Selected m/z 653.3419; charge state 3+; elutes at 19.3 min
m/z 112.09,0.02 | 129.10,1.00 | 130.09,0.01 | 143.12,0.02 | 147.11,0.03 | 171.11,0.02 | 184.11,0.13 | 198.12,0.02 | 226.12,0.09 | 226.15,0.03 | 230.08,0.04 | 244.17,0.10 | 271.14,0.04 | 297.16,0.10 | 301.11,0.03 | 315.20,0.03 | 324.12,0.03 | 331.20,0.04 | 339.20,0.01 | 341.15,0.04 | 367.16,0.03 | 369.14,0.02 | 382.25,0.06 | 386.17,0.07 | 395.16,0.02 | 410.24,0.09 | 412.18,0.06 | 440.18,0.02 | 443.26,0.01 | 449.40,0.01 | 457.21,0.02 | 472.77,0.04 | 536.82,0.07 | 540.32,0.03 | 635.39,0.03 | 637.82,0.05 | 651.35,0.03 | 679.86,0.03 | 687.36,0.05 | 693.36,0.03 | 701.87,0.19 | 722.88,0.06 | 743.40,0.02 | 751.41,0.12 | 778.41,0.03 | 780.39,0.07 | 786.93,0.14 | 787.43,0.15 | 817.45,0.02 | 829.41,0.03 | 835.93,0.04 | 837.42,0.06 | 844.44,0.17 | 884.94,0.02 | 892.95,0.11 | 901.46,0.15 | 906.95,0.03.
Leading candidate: [+57.0215]-VNDAVTNDRVQTTRPSK
Assignment confidence: fair, 80%
Interpreted peaks: immonium R-NH3 at 112.09; a(1) at 129.10; y(1)-NH3 at 130.09; int(AV-CO) at 143.12; y(1) at 147.11; int(AV) at 171.11; int(ND) at 230.08; b(2) at 271.14; int(NDA) at 301.11; y(3) at 331.20; b(3)-NH3 at 369.14; b(3) at 386.17; b(4)-NH3 at 440.18; b(4) at 457.21; y(9)²⁺ at 536.82; y(11)²⁺ at 651.35; y(12)-NH3²⁺ at 693.36; y(12)²⁺ at 701.87; y(13)²⁺ at 751.41; y(14)-NH3²⁺ at 778.41; y(14)²⁺ at 786.93; y(14)²⁺ 13C at 787.43; y(7) at 817.45; y(15)-NH3²⁺ at 835.93; y(15)²⁺ at 844.44; y(16)-NH3²⁺ at 892.95; y(16)²⁺ at 901.46

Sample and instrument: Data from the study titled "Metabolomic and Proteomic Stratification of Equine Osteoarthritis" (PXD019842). The sample was obtained from Equus caballus. Recorded for this sample: material: synovial fluid; extract: native (no depletion). The digestion used trypsin. Tandem mass spectra were obtained on Q Exactive.